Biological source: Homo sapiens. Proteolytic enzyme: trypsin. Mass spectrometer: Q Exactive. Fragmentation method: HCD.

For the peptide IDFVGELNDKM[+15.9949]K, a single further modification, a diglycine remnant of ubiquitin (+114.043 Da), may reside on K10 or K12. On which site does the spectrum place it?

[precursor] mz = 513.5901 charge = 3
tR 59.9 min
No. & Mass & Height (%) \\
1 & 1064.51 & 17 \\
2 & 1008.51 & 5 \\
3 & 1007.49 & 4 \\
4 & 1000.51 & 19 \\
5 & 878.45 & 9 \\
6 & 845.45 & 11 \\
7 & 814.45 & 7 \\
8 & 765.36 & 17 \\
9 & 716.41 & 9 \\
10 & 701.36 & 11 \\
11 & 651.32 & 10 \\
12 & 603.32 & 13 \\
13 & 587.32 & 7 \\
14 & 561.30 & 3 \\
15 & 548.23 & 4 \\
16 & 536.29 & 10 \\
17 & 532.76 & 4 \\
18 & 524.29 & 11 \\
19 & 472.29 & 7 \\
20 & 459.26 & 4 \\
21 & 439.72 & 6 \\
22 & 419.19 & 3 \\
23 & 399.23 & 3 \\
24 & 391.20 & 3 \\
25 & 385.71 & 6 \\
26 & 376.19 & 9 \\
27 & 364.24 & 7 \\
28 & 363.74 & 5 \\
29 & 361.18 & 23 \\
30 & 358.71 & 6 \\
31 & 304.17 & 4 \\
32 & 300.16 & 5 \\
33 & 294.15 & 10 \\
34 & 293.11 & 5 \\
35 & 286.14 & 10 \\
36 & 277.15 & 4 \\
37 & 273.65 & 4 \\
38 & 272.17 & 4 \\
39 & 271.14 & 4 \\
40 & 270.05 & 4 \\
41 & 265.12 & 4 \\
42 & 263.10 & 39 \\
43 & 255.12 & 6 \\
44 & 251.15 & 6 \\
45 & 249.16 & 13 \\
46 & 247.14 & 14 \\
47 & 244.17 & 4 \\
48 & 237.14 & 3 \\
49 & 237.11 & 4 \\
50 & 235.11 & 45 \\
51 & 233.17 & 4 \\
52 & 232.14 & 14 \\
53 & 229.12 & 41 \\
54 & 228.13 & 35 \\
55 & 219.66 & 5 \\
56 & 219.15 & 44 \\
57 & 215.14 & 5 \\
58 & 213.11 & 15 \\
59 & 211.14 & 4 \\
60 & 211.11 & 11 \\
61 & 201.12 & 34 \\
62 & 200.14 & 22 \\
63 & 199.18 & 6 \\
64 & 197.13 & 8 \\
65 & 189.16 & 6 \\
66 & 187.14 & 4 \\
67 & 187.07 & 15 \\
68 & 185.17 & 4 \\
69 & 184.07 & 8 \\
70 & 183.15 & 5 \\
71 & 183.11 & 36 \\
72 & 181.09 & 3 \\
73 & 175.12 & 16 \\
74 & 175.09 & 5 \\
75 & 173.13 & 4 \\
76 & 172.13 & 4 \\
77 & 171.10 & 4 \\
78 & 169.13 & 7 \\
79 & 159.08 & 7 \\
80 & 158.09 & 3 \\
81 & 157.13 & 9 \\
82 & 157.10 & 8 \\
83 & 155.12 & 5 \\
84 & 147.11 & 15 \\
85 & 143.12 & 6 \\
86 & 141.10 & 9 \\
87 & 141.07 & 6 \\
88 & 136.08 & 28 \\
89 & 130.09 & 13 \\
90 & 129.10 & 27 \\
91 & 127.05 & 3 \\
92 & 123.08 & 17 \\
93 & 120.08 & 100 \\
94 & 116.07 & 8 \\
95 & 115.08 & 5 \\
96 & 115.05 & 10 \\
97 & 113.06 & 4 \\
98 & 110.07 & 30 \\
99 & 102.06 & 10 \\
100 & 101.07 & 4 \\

Take y(1) at 147.11 and y(2) at 294.15: this evidence fits K10 and not K12. IDFVGELNDK[+114.0429]M[+15.9949]K, with K10 as the site.

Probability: 0.99
Annotated peaks: 120.08 = imm. F; 229.12 = b(2); 201.12 = a(2); 129.10 = y(1)-H2O; 1000.51 = y(8)-CH4SO; 765.36 = y(5); 1064.51 = y(8); 147.11 = y(1); 130.09 = y(1)-NH3; 701.36 = y(5)-CH4SO; 211.11 = b(2)-H2O; 536.29 = y(3); 286.14 = internal VGE; 102.06 = imm. E; 651.32 = y(4); 294.15 = y(2); 376.19 = b(3); 878.45 = y(6); 814.45 = y(6)-CH4SO; 587.32 = y(4)-CH4SO; 472.29 = y(3)-CH4SO; 439.72 = y(6)²⁺; 300.16 = internal GEL; 532.76 = y(8)²⁺; 1007.49 = y(7); 304.17 = internal FVG; 399.23 = internal VGEL; 419.19 = internal DFVG